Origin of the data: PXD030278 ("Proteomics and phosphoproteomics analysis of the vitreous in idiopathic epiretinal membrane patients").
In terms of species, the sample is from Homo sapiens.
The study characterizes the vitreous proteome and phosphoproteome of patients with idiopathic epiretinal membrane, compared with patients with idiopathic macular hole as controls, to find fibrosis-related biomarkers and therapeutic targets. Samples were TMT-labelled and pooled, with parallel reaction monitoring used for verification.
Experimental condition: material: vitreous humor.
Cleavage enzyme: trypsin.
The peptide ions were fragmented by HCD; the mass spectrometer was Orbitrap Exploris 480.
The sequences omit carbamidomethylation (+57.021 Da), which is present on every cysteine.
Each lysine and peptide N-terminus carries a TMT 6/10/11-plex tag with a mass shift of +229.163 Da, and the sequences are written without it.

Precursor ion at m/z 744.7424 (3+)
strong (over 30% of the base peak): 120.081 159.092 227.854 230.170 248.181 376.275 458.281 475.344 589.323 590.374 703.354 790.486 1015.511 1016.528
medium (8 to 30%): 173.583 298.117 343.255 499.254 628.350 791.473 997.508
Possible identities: {"LDMNPGTGIWQSIDVK": "99%"}
Modified residues: only the fixed ones; Elemental formula: C94[13C]8H164N22[15N]2O29S; Theoretical neutral mass: 2231.2026 Da; Error: +1.2 ppm; Matched intensity: 54%; Backbone bonds with an ion: 8 of 15; Observed mass: 2231.205 Da; Order not shown by the fragments: N4-G8, I9-Q11, S12-I13
Labelled peaks: [(159.09, "imm(W)"), (230.17, "intact tag"), (343.26, "b1+"), (376.28, "y1+"), (458.28, "b2+"), (475.34, "y2+"), (589.32, "b3+"), (590.37, "y3+"), (790.49, "y5+"), (1015.51, "b8+")]